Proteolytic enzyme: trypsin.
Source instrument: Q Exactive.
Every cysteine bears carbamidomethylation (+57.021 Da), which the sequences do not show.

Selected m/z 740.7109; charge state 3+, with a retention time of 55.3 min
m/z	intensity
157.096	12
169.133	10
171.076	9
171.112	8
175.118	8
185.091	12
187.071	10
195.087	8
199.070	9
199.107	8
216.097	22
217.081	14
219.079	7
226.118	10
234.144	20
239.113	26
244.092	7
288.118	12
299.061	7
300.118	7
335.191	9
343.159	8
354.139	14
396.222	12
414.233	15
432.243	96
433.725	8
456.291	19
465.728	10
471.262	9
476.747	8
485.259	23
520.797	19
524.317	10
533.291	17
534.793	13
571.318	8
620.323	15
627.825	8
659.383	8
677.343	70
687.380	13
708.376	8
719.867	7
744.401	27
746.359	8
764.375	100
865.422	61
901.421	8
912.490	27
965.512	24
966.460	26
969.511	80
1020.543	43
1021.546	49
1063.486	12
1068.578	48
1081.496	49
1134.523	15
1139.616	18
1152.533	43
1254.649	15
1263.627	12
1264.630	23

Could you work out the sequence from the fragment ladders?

From precursor m/z 740.7109 and charge 3+, the neutral mass comes to 2219.111 Da.

Start at 19.018 (water plus a proton) and follow the y series from the C-terminus:
y2 234.144: +215.126 = a gap, perhaps K + S
y3 335.191: +101.047 = T
y4 432.243: +97.052 = P
y5 533.291: +101.048 = T
y6 620.323: +87.032 = S
y7 677.343: +57.020 = G
y8 764.375: +87.032 = S
y9 865.422: +101.047 = T
y11 1081.496: +216.074 = a gap, perhaps D + T, or E + S
y12 1152.533: +71.037 = A
Step from the final y ion to the whole peptide (MH+): 1067.59 = an unresolved gap

Series: b; read from: N-terminus; start: a proton (1.007):
b 524.317: +523.310 = an unresolved gap
b 687.380: +163.063 = Y
b 744.401: +57.021 = G
b 912.490: +168.089 = a gap, perhaps A + P
b 969.511: +57.021 = G
b 1068.578: +99.067 = V
b 1139.616: +71.038 = A
b 1254.649: +115.033 = D

b 1254.649 plus y 865.422 differs from the neutral mass plus two protons by 101.05 = T

From these steps alone: [gap 523.310]YG[gap 168.089]GVADTTSGSTPT[gap 215.126].

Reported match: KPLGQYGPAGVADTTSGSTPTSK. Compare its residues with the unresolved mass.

KPLGQ weighs 523.312, for the gap of 523.310.
PA weighs 168.090, for the gap of 168.089.
SK weighs 215.127, for the gap of 215.126.
Peptide mass: 2219.107 Da (calculated).

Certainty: confident, 99%
Peak annotations: 234.14: y2; 335.19: y3; 432.24: y4; 533.29: y5; 620.32: y6; 677.34: y7; 764.38: y8; 865.42: y9; 1081.50: y11; 1152.53: y12; 524.32: b5; 687.38: b6; 744.40: b7; 912.49: b9; 969.51: b10; 485.26: b10^2; 1068.58: b11; 534.79: b11^2; 1139.62: b12; 1254.65: b13; 627.83: b13^2; 414.23: y4-H2O; 746.36: y8-H2O; 1063.49: y11-H2O; 1134.52: y12-H2O; 476.75: b10-NH3^2; 719.87: b15-H2O^2; 659.38: a6; 157.10: internal GV; 171.11: internal LG; 187.07: internal AD; 199.07: internal DT-H2O; 199.11: internal TP; 217.08: internal DT; 226.12: internal GPA; 288.12: internal ADT; 343.16: internal GVAD; 396.22: internal PLGQ